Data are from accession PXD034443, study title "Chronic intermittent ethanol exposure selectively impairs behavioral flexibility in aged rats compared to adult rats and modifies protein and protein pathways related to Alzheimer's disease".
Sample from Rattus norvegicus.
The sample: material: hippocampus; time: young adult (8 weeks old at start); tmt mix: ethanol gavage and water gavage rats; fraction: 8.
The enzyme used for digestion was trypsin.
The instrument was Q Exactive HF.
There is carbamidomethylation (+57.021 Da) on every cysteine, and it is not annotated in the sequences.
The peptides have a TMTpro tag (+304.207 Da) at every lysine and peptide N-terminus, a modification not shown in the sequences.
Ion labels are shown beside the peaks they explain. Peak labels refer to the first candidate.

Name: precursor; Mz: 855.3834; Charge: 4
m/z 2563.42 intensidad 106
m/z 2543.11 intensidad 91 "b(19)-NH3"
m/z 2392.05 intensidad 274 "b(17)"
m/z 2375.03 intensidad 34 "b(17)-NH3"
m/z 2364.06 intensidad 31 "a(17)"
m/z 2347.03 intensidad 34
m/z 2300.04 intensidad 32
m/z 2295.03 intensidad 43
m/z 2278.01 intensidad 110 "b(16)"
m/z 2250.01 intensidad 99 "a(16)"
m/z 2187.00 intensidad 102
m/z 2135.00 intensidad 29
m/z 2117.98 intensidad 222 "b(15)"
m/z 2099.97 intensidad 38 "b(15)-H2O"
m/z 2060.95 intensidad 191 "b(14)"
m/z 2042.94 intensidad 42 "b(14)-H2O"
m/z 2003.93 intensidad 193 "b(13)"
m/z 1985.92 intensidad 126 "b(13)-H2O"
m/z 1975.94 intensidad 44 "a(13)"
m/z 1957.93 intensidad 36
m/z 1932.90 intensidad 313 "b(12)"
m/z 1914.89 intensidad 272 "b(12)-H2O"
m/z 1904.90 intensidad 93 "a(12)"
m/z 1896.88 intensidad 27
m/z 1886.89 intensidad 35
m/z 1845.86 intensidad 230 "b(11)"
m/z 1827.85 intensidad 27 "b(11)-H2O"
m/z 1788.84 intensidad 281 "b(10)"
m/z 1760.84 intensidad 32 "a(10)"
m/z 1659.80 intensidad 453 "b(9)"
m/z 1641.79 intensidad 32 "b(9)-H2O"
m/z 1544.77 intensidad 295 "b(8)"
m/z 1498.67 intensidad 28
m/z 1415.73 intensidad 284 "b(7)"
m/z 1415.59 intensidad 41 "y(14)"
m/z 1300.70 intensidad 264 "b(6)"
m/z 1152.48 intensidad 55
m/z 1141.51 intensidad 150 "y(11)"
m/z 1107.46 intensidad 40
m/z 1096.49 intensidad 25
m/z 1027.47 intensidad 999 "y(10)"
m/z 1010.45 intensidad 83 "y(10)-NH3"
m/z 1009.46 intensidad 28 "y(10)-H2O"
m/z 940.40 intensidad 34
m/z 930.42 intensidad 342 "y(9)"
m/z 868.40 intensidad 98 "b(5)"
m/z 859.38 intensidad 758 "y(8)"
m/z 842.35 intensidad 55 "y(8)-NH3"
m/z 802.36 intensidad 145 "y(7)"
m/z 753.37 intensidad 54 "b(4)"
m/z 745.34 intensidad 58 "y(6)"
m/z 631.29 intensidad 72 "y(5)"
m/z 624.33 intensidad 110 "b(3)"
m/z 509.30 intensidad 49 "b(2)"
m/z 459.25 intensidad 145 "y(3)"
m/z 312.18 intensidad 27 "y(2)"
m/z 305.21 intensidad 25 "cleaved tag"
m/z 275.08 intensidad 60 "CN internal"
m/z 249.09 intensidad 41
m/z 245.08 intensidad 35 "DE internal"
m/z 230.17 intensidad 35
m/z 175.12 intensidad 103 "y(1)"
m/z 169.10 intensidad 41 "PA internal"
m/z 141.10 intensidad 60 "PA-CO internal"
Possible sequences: {"GFDEDKDEDEGSAGGCNPAGGNGDFHR": 0.99}
Monoisotopic mass: 3417.5049 Da; Explained intensity: 92%